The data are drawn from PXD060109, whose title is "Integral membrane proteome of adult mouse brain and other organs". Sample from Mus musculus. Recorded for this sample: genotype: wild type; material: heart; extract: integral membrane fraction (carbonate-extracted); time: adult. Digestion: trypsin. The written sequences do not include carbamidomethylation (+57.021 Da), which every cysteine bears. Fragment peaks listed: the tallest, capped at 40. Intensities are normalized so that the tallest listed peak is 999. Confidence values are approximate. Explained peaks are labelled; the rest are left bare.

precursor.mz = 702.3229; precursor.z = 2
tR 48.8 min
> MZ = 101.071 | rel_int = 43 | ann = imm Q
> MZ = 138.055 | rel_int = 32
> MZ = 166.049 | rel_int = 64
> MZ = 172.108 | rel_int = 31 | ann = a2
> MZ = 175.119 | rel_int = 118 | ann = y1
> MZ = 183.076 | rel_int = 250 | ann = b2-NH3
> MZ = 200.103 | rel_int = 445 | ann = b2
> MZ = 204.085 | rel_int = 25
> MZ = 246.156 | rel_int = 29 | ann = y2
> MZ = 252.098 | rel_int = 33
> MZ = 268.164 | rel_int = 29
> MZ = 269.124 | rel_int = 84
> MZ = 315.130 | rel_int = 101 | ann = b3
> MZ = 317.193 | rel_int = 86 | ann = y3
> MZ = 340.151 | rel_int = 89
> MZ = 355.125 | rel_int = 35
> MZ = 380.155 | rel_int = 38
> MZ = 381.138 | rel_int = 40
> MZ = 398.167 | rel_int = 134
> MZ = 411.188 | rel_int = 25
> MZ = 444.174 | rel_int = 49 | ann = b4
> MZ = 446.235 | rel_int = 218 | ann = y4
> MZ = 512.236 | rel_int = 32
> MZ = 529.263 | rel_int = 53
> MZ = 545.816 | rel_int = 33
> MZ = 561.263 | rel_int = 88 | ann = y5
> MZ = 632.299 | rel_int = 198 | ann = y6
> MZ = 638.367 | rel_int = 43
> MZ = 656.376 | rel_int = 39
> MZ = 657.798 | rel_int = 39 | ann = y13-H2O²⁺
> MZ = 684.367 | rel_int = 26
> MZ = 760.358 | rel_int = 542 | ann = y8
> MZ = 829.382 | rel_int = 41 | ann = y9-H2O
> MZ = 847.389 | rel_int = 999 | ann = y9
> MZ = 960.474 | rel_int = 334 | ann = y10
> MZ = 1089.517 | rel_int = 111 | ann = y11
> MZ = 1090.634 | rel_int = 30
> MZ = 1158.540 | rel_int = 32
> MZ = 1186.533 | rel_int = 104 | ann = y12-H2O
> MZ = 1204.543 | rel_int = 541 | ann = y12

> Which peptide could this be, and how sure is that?
AQS(+27.99)ELSGAADEAAR (good)